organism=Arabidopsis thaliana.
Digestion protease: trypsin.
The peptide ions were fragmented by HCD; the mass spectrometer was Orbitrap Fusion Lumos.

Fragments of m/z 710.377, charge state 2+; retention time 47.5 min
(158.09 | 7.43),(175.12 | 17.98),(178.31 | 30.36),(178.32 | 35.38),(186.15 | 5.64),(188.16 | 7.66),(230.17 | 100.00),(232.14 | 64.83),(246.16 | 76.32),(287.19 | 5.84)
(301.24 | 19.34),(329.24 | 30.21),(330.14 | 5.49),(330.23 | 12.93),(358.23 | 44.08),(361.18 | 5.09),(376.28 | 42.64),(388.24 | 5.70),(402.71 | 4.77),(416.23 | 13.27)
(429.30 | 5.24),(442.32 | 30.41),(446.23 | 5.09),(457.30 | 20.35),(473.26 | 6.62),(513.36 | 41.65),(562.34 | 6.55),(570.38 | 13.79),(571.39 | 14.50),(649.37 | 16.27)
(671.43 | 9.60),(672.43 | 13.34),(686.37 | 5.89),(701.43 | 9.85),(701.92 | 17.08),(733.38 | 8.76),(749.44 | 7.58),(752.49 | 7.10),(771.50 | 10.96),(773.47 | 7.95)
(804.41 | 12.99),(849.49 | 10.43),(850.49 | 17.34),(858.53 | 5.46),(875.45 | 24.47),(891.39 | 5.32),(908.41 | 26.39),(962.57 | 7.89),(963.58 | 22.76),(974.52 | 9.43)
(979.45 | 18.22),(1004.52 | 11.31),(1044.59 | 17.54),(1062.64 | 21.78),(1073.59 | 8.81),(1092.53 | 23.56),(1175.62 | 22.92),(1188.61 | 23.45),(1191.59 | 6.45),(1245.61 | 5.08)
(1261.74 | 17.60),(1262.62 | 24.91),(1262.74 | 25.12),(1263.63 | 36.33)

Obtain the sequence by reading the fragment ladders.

Neutral mass 1418.739 Da (precursor m/z 710.377, 2+).

y-ion series, C-terminus onward, starting at 19.018 (water plus a proton):
y1 175.12: +156.10 = R
y2 232.14: +57.02 = G
y4 446.23: +214.09 = a gap that could be D + V
y? 1004.52: +558.29 = unidentified residues
Last y ion to MH+: 415.23 = a gap that could be W, or A + D, or E + G, after taking off the terminal +229.16

b-ion ladder, read starting at the N-terminus, from a single proton (1.007):
b1 287.19: +286.18 = G with the terminal +229.16
b2 416.23: +129.04 = E
b3 473.26: +57.03 = G
b5 733.38: +260.12 = a gap that could be L/I + M(+15.99), or P + Y
b6 804.41: +71.03 = A
b7 875.45: +71.04 = A
b8 974.52: +99.07 = V
b9 1073.59: +99.07 = V
b10 1188.61: +115.02 = D
From the end of the b ladder to the whole peptide (MH+, less water): 213.13 = a gap that could be G + R, or N + V

Putting the steps together: [TMT6plex]-GEG<260.12>AAVVDGR. This is not a full sequence.

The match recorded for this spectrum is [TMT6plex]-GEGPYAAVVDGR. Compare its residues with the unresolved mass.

260.12 = PY (calculated 260.116)
Peptide mass: 1418.736 Da (calculated).

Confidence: very strong
Fragment matches: y1-NH3 (158.09) | y1 (175.12) | tag ion (230.17) | y2 (232.14) | b1 (287.19) | y3-NH3 (330.14) | a2 (388.24) | b2 (416.23) | y4 (446.23) | b3 (473.26) | b5 (733.38) | b6 (804.41) | b7 (875.45) | b8 (974.52) | y10 (1004.52) | b9 (1073.59) | b10 (1188.61)
Likely also present: [TMT6plex]-VLAPYSAEDAR [z=2] - y2 (246.16) | y3 (361.18) | b2 (442.32) | b3 (513.36) | b5 (773.47) | y8 (908.41) | y9 (979.45) | y10 (1092.53) | b9 (1175.62)